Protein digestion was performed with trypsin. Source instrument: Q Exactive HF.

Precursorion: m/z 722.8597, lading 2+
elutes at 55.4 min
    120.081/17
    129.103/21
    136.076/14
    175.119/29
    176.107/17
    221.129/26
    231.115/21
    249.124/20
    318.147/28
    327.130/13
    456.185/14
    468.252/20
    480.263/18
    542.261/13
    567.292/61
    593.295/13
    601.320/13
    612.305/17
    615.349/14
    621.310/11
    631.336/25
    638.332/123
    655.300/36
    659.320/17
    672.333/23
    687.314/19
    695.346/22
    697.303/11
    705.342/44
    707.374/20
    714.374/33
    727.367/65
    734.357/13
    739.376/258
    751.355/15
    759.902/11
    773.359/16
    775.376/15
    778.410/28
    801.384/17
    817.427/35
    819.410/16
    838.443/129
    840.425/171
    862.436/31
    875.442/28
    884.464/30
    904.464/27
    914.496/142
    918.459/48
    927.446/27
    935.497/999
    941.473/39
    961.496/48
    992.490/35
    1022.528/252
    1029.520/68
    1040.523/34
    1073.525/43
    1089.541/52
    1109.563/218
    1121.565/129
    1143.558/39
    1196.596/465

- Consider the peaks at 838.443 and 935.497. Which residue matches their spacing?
  The match is proline (P): gap 97.054, residue mass 97.053.

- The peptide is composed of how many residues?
  Residues: 14.

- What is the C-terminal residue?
  Residue: arginine (R).

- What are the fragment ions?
  120.081 → F immonium
136.076 → Y immonium
175.119 → y1
221.129 → a2
231.115 → b2-18
249.124 → b2
318.147 → b3-18
468.252 → y9^2
480.263 → y4
567.292 → y5
638.332 → y6
739.376 → y7
838.443 → y8
935.497 → y9
1022.528 → y10
1109.563 → y11
1196.596 → y12

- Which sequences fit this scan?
  * FTSSSPVTASAAYR (firm, 99%)

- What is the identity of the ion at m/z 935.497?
  The peak at m/z 935.497 is y9: the last 9 residues (PVTASAAYR), charge 1+.

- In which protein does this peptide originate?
  Clathrin coat assembly protein, putative (BN1205_040890, B9QKM4, Toxoplasma gondii), residues 451 to 464.

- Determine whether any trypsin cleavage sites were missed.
  There are none.

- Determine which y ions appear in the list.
  y1, y4, y5, y6, y7, y8, y9, y10, y11 and y12.